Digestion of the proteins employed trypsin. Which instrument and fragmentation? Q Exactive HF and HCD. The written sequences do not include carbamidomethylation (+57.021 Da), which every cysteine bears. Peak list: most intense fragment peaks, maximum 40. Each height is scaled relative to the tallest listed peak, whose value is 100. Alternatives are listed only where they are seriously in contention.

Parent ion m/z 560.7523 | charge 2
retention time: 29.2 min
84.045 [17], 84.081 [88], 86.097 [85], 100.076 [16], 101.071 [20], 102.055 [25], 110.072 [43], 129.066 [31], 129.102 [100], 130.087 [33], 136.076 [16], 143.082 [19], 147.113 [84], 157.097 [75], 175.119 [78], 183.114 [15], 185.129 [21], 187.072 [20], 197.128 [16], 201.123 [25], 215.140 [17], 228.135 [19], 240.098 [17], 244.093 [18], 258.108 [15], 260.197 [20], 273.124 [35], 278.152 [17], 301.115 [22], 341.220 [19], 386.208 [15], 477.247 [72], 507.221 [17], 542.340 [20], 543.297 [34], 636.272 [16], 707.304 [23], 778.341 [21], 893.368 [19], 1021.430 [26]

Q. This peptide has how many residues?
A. 11 residues.

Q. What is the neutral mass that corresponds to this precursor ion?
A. 1119.490 Da, i.e. (m/z − 1.00728) × 2.

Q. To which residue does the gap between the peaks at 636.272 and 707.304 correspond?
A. The gap equals 71.032 and corresponds to alanine (A), which has a residue mass of 71.037.

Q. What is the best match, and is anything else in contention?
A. VGADAAENDMK (firm)

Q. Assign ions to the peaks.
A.
  84.045 imm. E-H2O
  84.081 imm. K-NH3
  102.055 imm. E
  129.102 a(2)
  130.087 y(1)-NH3
  147.113 y(1)
  157.097 b(2)
  228.135 b(3)
  244.093 internal GAD
  258.108 internal ADA
  278.152 y(2)
  507.221 y(4)
  636.272 y(5)
  707.304 y(6)
  778.341 y(7)
  893.368 y(8)
  1021.430 y(10)

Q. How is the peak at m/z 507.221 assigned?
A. The ion y(4) accounts for m/z 507.221: the last 4 residues (NDMK), charge 1+.

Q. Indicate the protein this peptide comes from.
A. Laminin-like protein lam-2 (lam-2, Q18823, Caenorhabditis elegans), residues 1140 to 1150.

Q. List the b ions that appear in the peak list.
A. b2 and b3.